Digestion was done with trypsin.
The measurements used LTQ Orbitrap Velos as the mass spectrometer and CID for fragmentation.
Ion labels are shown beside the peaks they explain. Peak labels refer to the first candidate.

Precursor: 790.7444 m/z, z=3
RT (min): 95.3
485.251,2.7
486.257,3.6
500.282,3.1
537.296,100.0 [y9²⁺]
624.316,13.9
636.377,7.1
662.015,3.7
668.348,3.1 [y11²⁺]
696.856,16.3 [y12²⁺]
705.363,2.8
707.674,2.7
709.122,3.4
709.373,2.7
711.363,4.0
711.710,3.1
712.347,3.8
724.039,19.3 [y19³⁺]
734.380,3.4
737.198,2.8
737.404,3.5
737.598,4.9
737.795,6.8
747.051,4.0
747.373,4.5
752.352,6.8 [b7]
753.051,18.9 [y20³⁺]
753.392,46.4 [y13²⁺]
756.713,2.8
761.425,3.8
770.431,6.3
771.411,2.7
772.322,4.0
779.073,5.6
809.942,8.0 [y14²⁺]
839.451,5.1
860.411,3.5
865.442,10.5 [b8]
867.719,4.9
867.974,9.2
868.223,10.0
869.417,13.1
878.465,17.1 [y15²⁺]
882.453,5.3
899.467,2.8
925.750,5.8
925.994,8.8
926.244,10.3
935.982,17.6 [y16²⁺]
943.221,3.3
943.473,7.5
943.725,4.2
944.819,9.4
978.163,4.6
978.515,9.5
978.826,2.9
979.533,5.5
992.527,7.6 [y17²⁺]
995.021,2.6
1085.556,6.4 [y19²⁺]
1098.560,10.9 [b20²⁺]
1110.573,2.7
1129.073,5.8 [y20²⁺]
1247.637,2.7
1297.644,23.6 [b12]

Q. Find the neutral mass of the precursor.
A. Result 2369.211 Da; calc: (m/z − 1.00728) × 3.

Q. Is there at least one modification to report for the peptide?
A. No, nothing to report.

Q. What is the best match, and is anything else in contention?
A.
1. ISGEIDHILGFDPAAQIFRDR (99%)